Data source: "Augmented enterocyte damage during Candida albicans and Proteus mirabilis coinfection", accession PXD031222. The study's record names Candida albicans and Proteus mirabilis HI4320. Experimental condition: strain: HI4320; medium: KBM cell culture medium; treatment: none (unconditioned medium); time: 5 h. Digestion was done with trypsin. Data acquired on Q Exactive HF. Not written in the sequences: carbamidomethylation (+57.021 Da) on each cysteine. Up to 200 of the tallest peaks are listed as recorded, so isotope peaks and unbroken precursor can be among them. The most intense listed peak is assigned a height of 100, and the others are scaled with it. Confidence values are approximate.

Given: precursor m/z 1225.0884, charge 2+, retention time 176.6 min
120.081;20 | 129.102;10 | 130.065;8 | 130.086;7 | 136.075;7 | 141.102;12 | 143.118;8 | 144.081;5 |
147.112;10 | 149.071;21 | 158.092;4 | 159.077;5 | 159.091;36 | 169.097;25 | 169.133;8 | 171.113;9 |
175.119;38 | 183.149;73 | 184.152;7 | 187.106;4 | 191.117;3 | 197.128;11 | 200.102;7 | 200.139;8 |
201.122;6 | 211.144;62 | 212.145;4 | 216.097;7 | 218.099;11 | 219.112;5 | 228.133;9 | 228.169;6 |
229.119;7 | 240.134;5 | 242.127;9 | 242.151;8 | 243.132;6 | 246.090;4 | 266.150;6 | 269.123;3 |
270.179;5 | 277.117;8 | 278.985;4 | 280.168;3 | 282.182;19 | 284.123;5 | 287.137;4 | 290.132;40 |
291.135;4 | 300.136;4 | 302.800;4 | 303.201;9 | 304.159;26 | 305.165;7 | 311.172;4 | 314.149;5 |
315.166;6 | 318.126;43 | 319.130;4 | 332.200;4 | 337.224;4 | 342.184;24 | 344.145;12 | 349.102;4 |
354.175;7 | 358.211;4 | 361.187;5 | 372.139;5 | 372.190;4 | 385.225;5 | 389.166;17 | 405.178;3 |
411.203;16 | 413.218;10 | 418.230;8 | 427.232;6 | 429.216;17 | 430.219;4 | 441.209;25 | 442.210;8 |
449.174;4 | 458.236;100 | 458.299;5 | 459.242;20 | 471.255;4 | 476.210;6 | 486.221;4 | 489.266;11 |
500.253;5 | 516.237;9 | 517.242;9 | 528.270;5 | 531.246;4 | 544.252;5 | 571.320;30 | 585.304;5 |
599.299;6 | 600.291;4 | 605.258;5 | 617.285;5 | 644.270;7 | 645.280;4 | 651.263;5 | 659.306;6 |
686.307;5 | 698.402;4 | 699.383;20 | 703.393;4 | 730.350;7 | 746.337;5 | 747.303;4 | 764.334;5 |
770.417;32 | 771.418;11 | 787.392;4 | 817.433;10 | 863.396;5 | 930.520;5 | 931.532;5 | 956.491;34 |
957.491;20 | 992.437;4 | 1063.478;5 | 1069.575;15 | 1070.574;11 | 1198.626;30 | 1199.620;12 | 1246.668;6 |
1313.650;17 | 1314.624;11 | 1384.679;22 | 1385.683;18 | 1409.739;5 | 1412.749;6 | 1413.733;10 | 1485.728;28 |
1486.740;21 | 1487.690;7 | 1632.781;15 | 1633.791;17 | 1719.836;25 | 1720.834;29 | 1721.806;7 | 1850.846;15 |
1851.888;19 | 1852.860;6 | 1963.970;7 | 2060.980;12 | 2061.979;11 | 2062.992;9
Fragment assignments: 175.119 y1 +R, 304.159 y2 +E, 361.187 y3 +G, 458.236 y4 +P, 571.320 y5 +L, 699.383 y6 +Q, 770.417 y7 +A, 956.491 y8 +W, 1069.575 y9 +I, 1198.626 y10 +E, 1313.650 y11 +D, 1384.679 y12 +A, 1485.728 y13 +T, 1632.781 y14 +F, 1719.836 y15 +S, 1850.846 y16 +M, 1963.970 y17 +I, 2060.980 y18 +P, 318.126 b2 +WM, 389.166 b3 +A, 486.221 b4 +P, 599.299 b5 +I, 730.350 b6 +M, 158.092 y1-NH3, 287.137 y2-NH3, 441.209 y4-NH3, 290.132 a2, 141.102 int(AP-CO), 169.097 int(AP), 183.149 int(PI-CO), 200.102 int(AQ), 211.144 int(PI), 242.151 int(QL), 243.132 int(EI), 282.182 int(API), 284.123 int(PGE), 300.136 int(MAP), 342.184 int(PIM), 411.203 int(EIW-H2O), 413.218 int(MAPI), 429.216 int(EIW), 500.253 int(EIWA), 120.081 Imm-F, 159.091 Imm-W, 184.152 int(PI-CO) 13C, 212.145 int(PI) 13C, 291.135 a2 13C, 305.165 y2 13C, 319.130 b2 13C, 430.219 int(EIW) 13C, 442.210 y4-NH3 13C, 459.242 y4 13C, 771.418 y7 13C, 957.491 y8 13C, 1070.574 y9 13C, 1199.620 y10 13C, 1385.683 y12 13C, 1486.740 y13 13C, 1633.791 y14 13C, 1720.834 y15 13C, 2061.979 y18 13C, 2062.992 y18 13C2
Putative peptide: WMAPIMSFTADEIWAQLPGER, 0.99
PTMs: none
Formula: C112H165N27O31S2
Calculated mass: 2448.1606 Da
Mass error: +0.7 ppm
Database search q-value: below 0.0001
Protein match: Isoleucine--tRNA ligase (ileS, B4F2T5)
Residues: 761-781
Organism: Proteus mirabilis
Neutral mass: 2448.162 Da
Stretches of unproven order: W1-M2